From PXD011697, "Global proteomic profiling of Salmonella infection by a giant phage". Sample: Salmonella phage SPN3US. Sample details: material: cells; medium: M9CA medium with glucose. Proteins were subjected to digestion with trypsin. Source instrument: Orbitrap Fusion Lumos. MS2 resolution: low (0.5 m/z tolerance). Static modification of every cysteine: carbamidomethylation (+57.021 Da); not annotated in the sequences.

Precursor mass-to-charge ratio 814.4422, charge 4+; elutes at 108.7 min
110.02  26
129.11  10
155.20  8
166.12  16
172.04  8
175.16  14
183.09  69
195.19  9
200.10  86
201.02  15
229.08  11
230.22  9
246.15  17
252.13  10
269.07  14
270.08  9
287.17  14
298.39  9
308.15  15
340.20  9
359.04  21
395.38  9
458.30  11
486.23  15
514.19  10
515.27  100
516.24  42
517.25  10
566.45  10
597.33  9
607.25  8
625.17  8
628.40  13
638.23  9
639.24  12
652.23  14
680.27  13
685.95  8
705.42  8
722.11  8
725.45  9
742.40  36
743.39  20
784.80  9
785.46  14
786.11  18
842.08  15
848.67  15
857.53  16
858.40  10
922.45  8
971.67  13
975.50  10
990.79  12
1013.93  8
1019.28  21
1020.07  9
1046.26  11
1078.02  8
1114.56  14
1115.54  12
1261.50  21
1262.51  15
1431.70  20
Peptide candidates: {"AQSAQNLHNNSPIVLVHGLFGSLDNLGVLAR": 0.99}
PTMs: none; Theoretical neutral mass: 3253.7320 Da; Mass error: +2.4 ppm; Explained intensity: 59%; Cleavages seen: 14 of 30; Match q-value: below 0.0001
Explained peaks: 175.16 y1 | 246.15 y2 | 458.30 y4 | 515.27 y5 | 628.40 y6 | 742.40 y7 | 857.53 y8 | 1114.56 y11 | 1261.50 y12 | 1431.70 y14 | 784.80 y15^2+ | 1019.28 y29^3+ | 200.10 b2 | 287.17 b3 | 486.23 b5 | 229.08 y2-NH3 | 183.09 b2-NH3 | 269.07 b3-H2O | 340.20 b4-H2O | 172.04 a2 | 110.02 immonium H | 516.24 y5 M+1 | 743.39 y7 M+1 | 858.40 y8 M+1 | 1115.54 y11 M+1